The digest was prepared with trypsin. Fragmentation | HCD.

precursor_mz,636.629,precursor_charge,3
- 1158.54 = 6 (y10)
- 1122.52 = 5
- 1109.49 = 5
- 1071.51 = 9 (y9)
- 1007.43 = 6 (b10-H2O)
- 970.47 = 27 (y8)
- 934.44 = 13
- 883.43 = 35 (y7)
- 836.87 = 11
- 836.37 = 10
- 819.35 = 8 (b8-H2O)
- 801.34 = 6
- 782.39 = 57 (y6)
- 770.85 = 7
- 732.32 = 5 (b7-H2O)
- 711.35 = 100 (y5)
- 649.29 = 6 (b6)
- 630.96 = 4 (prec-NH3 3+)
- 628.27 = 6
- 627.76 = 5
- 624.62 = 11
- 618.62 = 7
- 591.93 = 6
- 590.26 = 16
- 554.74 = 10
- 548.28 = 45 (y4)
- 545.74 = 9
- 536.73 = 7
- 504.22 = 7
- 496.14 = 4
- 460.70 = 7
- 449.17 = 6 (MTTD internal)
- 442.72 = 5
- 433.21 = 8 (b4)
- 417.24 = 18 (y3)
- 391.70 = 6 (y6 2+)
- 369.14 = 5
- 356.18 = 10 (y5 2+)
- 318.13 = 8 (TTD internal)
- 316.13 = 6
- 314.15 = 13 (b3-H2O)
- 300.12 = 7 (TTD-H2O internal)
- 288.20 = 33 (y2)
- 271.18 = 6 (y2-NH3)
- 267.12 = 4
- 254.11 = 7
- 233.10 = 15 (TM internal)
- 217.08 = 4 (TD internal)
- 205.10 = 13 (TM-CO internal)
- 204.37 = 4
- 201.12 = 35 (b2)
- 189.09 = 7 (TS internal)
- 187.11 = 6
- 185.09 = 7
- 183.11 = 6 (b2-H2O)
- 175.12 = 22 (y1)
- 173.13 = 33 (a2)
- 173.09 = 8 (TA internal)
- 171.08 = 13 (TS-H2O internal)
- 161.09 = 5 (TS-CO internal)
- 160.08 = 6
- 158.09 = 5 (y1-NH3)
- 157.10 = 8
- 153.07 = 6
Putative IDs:
  VTMTTDTSTSTAYMELR, probability 99%
Chemical formula: C78H130N20O31S2 | Explained intensity: 73% | Bond coverage: 13 of 16 | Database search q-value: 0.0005 | Measured neutral mass: 1906.865 Da